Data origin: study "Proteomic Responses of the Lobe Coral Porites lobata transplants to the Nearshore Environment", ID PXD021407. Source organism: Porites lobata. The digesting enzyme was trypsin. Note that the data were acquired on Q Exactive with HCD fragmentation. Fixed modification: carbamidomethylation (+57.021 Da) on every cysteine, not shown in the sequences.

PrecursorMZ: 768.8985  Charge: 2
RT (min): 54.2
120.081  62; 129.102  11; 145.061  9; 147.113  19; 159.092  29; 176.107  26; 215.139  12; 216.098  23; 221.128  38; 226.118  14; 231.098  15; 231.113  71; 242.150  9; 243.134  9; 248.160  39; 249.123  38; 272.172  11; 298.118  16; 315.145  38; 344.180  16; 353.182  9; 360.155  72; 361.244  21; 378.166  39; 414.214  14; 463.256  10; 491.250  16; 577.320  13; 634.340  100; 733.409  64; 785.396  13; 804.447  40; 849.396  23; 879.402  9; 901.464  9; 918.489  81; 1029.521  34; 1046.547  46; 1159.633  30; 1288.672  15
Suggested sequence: FTELQNAVGSEITK [99%]
Monoisotopic mass: 1535.7831 Da
Matched intensity: 81%
Cleavages seen: 11 of 13
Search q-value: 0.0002
Protein match: Protein phosphatase 2a regulatory subunit a (PLOB_00021610, A0ABN8RLX2)
Protein positions: 282-295
Species: Porites lobata
What each peak is: 120.08 [imm. F] | 129.10 [y1-H2O] | 145.06 [internal GS] | 147.11 [y1] | 215.14 [internal IT] | 221.13 [a2] | 231.10 [internal TE] | 231.11 [b2-H2O] | 242.15 [internal LQ] | 243.13 [internal EL] | 248.16 [y2] | 249.12 [b2] | 344.18 [internal TEL] | 360.16 [b3-H2O] | 361.24 [y3] | 378.17 [b3] | 463.26 [a4] | 491.25 [b4] | 577.32 [y5] | 634.34 [y6] | 733.41 [y7] | 804.45 [y8] | 901.46 [y9-NH3] | 918.49 [y9] | 1029.52 [y10-NH3] | 1046.55 [y10] | 1159.63 [y11] | 1288.67 [y12]